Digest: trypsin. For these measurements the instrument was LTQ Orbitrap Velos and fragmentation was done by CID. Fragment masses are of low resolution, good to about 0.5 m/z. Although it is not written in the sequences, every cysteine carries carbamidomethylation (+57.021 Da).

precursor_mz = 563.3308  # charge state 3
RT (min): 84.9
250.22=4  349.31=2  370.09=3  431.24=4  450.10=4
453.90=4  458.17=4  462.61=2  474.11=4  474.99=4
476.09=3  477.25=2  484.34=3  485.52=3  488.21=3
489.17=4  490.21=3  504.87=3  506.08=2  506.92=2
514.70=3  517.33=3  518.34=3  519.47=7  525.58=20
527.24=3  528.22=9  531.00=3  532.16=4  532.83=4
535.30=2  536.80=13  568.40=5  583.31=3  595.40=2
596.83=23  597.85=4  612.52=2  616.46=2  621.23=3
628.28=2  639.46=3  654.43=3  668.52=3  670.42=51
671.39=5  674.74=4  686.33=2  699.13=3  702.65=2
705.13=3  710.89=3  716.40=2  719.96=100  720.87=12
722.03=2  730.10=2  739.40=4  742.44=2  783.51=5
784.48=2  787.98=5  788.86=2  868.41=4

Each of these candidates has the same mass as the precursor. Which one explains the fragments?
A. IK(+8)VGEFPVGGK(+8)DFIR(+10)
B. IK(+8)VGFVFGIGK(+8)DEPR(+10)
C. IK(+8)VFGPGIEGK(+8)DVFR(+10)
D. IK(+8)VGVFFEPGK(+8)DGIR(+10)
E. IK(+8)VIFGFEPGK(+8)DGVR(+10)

Answer: C

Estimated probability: 99%
Peaks accounted for: b2 (250.22); b3 (349.31); y3 (431.24); y4-H2O (528.22); y11 2+ (596.83); y12 2+ (670.42); y13 2+ (719.96); y6 (739.40); y7 (868.41)